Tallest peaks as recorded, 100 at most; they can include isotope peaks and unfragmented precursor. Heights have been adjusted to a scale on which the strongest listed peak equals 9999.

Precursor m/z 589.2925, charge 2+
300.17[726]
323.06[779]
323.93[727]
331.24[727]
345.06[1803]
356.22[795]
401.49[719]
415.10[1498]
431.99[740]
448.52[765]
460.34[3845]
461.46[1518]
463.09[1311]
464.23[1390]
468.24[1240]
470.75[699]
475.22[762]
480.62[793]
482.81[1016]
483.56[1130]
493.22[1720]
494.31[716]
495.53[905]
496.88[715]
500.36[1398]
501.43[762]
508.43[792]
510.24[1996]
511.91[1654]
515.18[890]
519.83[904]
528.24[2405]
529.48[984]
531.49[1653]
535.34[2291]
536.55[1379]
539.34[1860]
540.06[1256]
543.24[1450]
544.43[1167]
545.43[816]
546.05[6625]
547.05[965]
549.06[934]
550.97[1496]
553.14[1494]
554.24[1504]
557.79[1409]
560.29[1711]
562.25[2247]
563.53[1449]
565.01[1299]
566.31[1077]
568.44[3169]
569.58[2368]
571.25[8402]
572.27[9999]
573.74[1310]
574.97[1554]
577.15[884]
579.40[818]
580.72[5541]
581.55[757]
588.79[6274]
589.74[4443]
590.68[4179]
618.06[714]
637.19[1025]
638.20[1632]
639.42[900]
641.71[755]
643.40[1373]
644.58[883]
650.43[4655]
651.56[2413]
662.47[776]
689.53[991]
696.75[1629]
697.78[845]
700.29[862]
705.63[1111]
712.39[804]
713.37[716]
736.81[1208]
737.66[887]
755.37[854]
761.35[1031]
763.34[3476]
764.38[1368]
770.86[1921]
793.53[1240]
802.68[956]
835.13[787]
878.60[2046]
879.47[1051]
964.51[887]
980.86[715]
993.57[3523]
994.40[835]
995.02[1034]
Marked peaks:
mz,ion
535.34,y5
650.43,y6 +D
763.34,y7 +L
878.60,y8 +D
993.57,y9 +D
546.05,y10++ +P
300.17,b3 +SPD
415.10,b4 +D
528.24,b5 +L
643.40,b6 +D
510.24,b5-H2O
580.72,parent-H2O++
651.56,y6 M+1
764.38,y7 M+1
879.47,y8 M+1
994.40,y9 M+1
ID: SPDDLDAFVAK (0.99)
Chemical formula: C52H80N12O19; Calculated mass: 1176.5663 Da; Intensity explained: 25%; Residues whose order the peaks leave open: A7-K11

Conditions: The proteins had been digested by trypsin. Data were collected on LTQ Orbitrap Elite. Low-resolution MS/MS; allow 0.5 m/z on fragment masses.